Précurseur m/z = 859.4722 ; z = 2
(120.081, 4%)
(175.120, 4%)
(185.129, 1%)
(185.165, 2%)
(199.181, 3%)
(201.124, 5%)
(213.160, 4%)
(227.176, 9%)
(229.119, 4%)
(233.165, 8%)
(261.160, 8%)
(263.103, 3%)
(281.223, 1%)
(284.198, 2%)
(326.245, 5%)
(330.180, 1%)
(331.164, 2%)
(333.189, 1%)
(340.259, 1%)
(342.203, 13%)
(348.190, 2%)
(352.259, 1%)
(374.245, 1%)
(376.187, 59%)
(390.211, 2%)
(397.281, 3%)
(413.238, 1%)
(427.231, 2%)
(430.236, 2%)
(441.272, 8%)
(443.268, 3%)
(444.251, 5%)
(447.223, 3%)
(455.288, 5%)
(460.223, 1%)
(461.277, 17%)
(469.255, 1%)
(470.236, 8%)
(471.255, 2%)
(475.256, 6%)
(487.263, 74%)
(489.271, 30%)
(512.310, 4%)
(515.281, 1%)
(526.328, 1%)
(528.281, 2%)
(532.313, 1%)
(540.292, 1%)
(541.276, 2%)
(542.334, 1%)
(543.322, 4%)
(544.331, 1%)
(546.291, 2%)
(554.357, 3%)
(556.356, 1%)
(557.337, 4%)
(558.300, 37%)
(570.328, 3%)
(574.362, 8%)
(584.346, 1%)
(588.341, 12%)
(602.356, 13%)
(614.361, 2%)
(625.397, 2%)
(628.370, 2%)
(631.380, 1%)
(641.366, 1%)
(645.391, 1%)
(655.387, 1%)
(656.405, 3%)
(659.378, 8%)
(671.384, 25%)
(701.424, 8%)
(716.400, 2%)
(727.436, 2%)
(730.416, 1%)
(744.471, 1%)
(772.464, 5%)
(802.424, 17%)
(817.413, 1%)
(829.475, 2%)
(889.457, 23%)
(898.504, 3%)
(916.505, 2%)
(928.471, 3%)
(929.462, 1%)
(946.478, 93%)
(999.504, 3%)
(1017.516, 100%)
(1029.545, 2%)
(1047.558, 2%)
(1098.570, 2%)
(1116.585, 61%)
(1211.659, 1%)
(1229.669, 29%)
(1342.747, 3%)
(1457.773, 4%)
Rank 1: LFDILVAGSMLAPGGTR
Confidence in the match: 99%
Modified residues: none | Chemical formula: C77H128N20O22S | Theoretical neutral mass: 1716.9233 Da | Precursor mass error: +3.8 ppm | Cleavages seen: 14 of 16 | Source protein: eIF5-mimic protein 1 (BZW2, Q9Y6E2) | Location: 68-84 | Species: Homo sapiens | Residues whose order the peaks leave open: L1-F2, G15-T16
Peaks accounted for:
y11	1017.52
y10	946.48
y5	487.26
y12	1116.59
b3	376.19
y6	558.30
b4	489.27
y13	1229.67
y7	671.38
y9	889.46
y8	802.42
a4	461.28
b5	602.36
int(DIL)	342.20
int(IL)	227.18
a2	233.17
y5-NH3	470.24
int(DILV)	441.27
a5	574.36
b2	261.16
b6	701.42
int(ILV)	326.25
b7	772.46
int(DI-CO)	201.12
int(DI)	229.12
int(LV)	213.16
y15	1457.77
F immonium	120.08
y1	175.12
y11-H2O	999.50
int(FD)	263.10
int(IL-CO)	199.18
y14	1342.75
b9-H2O	898.50
y10-H2O	928.47
int(ILVA)	397.28
int(LVA)	284.20
y6-NH3	541.28
y4	390.21
int(LV-CO)	185.17
y12-H2O	1098.57
b8	829.48
b10-H2O	1029.55
b10	1047.56
a3	348.19
a7	744.47
y3	333.19
y6-H2O	540.29
y13-H2O	1211.66
y5-H2O	469.26
b5-H2O	584.35
int(LA)	185.13

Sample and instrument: Derived from Homo sapiens. The spectra were recorded with HCD fragmentation.